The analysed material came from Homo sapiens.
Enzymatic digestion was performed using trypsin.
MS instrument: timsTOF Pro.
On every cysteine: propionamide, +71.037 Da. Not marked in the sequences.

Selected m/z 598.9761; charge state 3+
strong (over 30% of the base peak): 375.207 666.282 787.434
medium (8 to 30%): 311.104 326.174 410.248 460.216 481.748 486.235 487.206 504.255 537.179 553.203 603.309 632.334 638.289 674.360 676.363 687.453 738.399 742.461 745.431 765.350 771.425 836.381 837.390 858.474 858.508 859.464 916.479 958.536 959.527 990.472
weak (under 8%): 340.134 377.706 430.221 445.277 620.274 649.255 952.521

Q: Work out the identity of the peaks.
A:
| m/z | ion |
|---|---|
| 375.207 | y_3 |
| 460.216 | b_9-18^2 |
| 486.235 | y_4-18 |
| 504.255 | y_4 |
| 553.203 | b_5 |
| 603.309 | y_5 |
| 638.289 | a_6 |
| 649.255 | b_6-17 |
| 666.282 | b_6 |
| 674.360 | y_6 |
| 765.350 | b_7 |
| 787.434 | y_7 |
| 836.381 | b_8 |
| 858.474 | y_8 |
| 959.527 | y_9 |
| 990.472 | b_10-18 |

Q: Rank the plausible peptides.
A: HNADDIVATALAVEPMK
Estimated confidence: 0.99

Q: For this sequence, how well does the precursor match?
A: Against the calculated m/z of 598.9733, the error is +4.6 ppm.

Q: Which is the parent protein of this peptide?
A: Disco-interacting protein 2 homolog C (DIP2C, Q9Y2E4), residues 804 to 820.

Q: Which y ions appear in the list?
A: y3, y4, y5, y6, y7, y8 and y9.

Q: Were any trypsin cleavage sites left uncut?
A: No missed cleavages.